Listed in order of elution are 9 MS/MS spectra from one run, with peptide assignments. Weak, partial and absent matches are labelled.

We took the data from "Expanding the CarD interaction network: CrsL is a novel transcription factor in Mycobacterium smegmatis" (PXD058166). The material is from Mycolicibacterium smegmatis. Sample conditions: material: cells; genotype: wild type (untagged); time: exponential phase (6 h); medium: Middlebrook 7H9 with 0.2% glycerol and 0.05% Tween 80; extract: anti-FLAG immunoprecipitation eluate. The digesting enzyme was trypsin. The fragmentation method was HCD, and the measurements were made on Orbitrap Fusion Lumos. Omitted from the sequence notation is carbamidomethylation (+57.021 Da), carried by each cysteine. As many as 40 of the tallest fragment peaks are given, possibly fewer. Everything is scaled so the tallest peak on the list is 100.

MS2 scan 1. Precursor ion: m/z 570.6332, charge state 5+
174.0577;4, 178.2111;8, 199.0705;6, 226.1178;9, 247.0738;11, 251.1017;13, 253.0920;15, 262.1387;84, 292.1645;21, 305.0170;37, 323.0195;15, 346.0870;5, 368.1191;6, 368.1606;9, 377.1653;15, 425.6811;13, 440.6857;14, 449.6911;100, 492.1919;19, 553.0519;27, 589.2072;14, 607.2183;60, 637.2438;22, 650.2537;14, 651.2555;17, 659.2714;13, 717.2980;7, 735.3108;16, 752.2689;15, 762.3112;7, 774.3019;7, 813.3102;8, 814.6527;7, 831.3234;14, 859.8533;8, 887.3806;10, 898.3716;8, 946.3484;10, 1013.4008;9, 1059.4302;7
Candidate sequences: unknown

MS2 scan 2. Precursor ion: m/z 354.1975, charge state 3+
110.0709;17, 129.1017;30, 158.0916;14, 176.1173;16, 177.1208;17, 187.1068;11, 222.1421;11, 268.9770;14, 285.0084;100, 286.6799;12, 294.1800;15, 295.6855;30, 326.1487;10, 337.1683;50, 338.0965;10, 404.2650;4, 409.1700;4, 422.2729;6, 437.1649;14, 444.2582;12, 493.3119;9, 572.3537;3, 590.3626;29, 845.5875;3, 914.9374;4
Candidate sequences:
#1 NAADVPAKFK (prob. 0.90)
Peak assignments:
y1-H2O 129.1017
a2 158.0916
y2 294.1800
y5^2+ 295.6855
y3-H2O 404.2650
y3 422.2729
internal PAKF 444.2582
y4 493.3119
y5 590.3626

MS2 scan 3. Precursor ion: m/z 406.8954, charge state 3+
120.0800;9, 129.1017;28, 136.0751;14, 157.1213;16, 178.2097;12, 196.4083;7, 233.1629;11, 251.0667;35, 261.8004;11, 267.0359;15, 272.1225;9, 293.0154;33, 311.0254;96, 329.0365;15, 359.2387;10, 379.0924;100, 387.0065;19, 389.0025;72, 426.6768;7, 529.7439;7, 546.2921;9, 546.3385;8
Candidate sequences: unidentified

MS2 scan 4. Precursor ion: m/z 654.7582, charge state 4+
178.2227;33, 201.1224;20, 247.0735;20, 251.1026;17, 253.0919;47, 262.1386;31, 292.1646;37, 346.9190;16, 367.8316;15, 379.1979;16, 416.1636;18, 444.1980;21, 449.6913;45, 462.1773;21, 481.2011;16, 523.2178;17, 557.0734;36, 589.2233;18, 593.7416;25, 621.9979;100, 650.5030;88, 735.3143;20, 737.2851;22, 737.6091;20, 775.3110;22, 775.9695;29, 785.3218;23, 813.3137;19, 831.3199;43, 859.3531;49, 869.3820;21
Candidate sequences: no peptide assigned

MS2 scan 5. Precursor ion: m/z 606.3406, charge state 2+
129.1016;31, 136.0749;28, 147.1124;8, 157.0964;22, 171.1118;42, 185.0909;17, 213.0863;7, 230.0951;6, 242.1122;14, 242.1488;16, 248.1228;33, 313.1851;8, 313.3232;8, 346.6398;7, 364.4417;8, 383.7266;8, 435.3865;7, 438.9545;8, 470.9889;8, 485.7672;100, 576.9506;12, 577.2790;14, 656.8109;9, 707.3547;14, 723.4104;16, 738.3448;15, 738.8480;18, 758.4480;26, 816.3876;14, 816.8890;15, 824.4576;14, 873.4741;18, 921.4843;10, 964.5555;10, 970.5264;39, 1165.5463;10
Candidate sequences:
#1 LGAPDVRVGVTQ (prob. 0.85)
Peak assignments:
internal VG-CO 129.1016
internal VG 157.0964
b2 171.1118
internal PD-CO 185.0909
internal PD 213.0863
b3 242.1488
y2 248.1228
y9^2+ 485.7672
y7 758.4480
y8 873.4741
b10 964.5555
y9 970.5264

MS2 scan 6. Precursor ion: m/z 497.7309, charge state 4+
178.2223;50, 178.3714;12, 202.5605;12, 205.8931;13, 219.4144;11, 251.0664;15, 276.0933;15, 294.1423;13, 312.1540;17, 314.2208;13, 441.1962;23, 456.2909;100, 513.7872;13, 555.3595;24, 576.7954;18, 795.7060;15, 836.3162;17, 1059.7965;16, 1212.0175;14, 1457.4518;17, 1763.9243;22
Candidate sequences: unidentified

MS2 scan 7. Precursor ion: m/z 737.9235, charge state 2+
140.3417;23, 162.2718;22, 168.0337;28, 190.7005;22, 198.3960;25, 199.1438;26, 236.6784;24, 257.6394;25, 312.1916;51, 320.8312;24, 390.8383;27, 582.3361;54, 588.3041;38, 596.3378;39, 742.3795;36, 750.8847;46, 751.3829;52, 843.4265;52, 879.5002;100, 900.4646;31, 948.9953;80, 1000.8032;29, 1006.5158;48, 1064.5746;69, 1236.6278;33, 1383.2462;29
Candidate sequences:
#1 TPIVGQPSIPGGPVR (prob. 0.80)
Peak assignments:
b3 312.1916
y6 582.3361
b6 596.3378
y9 879.5002
y11 1064.5746

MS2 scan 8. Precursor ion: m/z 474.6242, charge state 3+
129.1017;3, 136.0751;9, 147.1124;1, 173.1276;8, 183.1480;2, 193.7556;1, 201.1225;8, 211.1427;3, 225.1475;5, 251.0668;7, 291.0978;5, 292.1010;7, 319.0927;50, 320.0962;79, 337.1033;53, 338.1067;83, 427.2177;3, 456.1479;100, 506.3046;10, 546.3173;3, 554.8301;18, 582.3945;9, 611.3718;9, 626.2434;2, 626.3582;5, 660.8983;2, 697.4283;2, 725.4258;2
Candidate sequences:
#1 TVLPPVLSIRNGR (prob. 0.90)
Peak assignments:
a2 173.1276
b2 201.1225
y9^2+ 506.3046
y10-NH3^2+ 546.3173
y10^2+ 554.8301
y11^2+ 611.3718

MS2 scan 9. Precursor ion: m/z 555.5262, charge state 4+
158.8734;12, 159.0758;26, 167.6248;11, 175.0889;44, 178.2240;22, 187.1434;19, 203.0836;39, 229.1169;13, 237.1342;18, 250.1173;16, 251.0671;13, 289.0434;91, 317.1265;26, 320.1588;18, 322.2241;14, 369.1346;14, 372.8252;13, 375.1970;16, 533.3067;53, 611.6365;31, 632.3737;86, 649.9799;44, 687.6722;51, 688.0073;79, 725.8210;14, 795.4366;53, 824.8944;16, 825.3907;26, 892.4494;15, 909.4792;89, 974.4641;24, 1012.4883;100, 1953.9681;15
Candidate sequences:
#1 SALDALENRWSAEKSWAER (prob. 0.80)
Peak assignments:
b2 159.0758
y3 375.1970
y15^3+ 611.6365
y16^3+ 649.9799
y17^3+ 687.6722
y17^3+ isotope 688.0073
y13^2+ 824.8944
y13^2+ isotope 825.3907
y16^2+ 974.4641